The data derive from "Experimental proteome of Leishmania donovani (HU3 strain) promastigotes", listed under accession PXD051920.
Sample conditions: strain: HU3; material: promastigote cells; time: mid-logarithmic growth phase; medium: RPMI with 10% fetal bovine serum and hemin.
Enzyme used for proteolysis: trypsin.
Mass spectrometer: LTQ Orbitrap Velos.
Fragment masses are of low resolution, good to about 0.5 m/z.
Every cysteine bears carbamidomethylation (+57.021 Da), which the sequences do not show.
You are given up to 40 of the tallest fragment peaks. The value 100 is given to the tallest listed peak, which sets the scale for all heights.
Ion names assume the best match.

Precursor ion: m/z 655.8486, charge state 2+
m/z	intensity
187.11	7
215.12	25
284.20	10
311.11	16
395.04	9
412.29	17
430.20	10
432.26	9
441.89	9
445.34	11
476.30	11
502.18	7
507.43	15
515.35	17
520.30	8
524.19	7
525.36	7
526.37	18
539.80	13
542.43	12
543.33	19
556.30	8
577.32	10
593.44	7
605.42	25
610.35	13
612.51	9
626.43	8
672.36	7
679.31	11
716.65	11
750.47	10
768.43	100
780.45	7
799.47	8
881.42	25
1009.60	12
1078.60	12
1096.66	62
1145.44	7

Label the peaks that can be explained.
187.11 (a_2), 215.12 (b_2), 284.20 (b_3-H2O), 412.29 (b_4-H2O), 430.20 (b_4), 432.26 (y_7-H2O(2+)), 476.30 (y_4), 515.35 (a_5), 525.36 (b_5-H2O), 526.37 (b_5-NH3), 543.33 (b_5), 605.42 (y_5), 750.47 (y_6-H2O), 768.43 (y_6), 881.42 (y_7), 1009.60 (y_8), 1078.60 (y_9-H2O), 1096.66 (y_9)

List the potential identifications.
{"LTSQIYEETVK": "99%"}

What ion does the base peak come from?
m/z 768.43 corresponds to y_6, i.e. the last 6 residues (YEETVK), charge 1+.

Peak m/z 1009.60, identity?
At m/z 1009.60: y_8, corresponding to the last 8 residues (QIYEETVK), charge 1+.